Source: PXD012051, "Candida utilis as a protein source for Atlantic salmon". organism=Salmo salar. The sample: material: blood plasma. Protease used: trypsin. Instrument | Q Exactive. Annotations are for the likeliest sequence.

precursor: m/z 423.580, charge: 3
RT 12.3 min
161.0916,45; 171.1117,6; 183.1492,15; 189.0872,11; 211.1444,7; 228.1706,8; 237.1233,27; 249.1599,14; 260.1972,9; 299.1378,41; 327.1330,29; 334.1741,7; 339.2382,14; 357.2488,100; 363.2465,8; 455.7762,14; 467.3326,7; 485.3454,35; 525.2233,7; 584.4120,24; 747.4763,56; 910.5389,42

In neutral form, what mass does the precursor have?
It is 1267.718 Da, since (m/z − 1.00728) × 3 gives that value.

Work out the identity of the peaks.
y2 +LK 260.1972
y3 +P 357.2488
y4 +K 485.3454
y5 +V 584.4120
y6 +Y 747.4763
y7 +Y 910.5389
y7^2 455.7762
b2 +TS 189.0872
y3-18 339.2382
y4-18 467.3326
a2 161.0916
internal GL 171.1117
internal PL-28 183.1492
internal PL 211.1444
internal VK 228.1706
internal YY-28 299.1378
internal YY 327.1330
internal GLY 334.1741

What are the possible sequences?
{"TSGLYYVKPLK": 0.99}

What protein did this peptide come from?
Fibrinogen gamma chain (fgg, A0A1S3RF10), residues 182 to 192.

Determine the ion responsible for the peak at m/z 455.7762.
The signal at m/z 455.7762 is annotated y7^2: the last 7 residues (YYVKPLK), charge 2+.